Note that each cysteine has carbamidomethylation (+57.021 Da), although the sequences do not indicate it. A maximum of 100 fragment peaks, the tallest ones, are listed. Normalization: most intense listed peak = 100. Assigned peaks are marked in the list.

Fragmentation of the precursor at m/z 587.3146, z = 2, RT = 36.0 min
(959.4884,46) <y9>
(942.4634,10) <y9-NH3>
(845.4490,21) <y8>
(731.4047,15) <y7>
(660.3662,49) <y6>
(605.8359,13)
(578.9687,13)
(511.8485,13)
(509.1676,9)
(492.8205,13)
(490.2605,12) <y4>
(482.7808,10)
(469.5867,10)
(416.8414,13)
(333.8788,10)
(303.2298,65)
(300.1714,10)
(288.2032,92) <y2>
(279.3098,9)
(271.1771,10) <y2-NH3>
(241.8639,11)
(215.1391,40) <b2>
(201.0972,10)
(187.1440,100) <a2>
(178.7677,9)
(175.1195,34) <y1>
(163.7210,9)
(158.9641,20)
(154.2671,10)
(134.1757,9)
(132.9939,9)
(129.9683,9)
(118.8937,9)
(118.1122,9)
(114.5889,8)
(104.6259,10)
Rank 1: TLNNAGISDIR (confidence 99%)
Modified residues: none
Elemental formula: C48H84N16O18
Calculated monoisotopic mass: 1172.6149 Da
Precursor error: -0.3 ppm
Cleavages seen: 7 of 10
Organism: Synechocystis sp.

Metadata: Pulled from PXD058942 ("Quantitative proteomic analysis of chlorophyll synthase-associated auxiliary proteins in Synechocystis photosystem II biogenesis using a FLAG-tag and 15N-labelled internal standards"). organism=Synechocystis sp. PCC 6803. Sample conditions: strain: FLAG-ChlG/ΔchlG/ΔhliC; genotype: FLAG-tagged ChlG, chlG deletion, hliC knockout; material: thylakoid membranes; treatment: high light (300 µmol photons m-2 s-1); time: 2 h high light; medium: BG11; extract: anti-FLAG pulldown of FLAG-ChlG complexes. Proteins were proteolysed with trypsin. Mass spectrometer used: Q Exactive HF.